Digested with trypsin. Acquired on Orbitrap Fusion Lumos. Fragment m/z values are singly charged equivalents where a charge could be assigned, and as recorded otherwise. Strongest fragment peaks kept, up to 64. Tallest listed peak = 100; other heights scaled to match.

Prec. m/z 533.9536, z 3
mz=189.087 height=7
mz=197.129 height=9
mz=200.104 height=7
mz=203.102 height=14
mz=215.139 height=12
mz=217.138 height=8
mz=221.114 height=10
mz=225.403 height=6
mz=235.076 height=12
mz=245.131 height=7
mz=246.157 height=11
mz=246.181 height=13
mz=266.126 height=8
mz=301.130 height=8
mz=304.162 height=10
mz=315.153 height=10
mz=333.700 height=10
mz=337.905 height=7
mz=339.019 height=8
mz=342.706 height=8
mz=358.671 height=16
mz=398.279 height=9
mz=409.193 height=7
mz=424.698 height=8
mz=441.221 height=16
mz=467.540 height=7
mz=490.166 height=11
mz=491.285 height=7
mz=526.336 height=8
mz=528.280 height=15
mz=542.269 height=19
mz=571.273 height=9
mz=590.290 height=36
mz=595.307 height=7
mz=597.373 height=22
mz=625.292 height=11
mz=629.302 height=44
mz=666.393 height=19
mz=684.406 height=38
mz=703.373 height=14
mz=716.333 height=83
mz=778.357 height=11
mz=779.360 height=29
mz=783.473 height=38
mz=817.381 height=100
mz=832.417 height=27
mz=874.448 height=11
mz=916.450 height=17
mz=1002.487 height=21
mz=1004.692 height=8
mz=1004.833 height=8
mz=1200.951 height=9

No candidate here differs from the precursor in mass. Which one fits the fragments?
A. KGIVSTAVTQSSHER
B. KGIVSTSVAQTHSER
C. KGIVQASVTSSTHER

The answer is C. Match counts for b and y ions: 4 for A, 4 for B and 17 for C.

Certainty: confident, 99%
Marked peaks: 189.087 int. TS | 200.104 int. QA | 221.114 y3(2+) | 304.162 y2 | 315.153 y5(2+) | 333.700 b7-H2O(2+) | 342.706 b7(2+) | 358.671 y6(2+) | 398.279 b4 | 409.193 y7(2+) | 441.221 y3 | 526.336 b5 | 528.280 parent-NH3(3+) | 542.269 y4 | 597.373 b6 | 629.302 y5 | 666.393 b7-H2O | 684.406 b7 | 716.333 y6 | 783.473 b8 | 817.381 y7 | 916.450 y8